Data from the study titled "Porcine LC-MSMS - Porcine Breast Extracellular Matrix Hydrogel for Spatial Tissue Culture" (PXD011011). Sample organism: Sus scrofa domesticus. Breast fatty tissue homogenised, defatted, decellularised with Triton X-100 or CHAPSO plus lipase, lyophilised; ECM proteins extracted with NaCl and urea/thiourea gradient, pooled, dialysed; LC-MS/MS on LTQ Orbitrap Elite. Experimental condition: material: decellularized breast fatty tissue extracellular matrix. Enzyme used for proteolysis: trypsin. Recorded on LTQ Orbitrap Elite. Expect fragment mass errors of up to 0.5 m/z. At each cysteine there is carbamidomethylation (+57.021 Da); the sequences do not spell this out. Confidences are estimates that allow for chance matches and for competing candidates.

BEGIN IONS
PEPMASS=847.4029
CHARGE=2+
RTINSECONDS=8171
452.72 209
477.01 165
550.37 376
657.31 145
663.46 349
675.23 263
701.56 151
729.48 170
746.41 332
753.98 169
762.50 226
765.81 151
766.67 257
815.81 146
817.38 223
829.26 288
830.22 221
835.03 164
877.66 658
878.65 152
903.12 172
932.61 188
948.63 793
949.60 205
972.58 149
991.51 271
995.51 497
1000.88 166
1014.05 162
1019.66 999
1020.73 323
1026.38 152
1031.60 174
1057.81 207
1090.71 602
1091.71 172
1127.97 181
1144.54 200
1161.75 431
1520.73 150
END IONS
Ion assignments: 550.37: y4, 663.46: y5, 762.50: y6, 877.66: y7, 948.63: y8, 1019.66: y9, 1090.71: y10, 1161.75: y11, 675.23: b7, 746.41: b8, 817.38: b9, 1031.60: b11, 1144.54: b12, 657.31: b7-18, 878.65: y7+i, 949.60: y8+i, 1020.73: y9+i, 1091.71: y10+i
Rank 1: SDSNEAAAADVLEFVR
Match probability: 99%
Alternative assignments: none
Mods: none
Molecular formula: C71H112N20O28
Calculated monoisotopic mass: 1692.7955 Da
Error: -2.5 ppm
Bonds covered: 8 of 15
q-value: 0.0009
Cleavage: one end was not made by the enzyme
Stretches of unproven order: S1-E5, E13-R16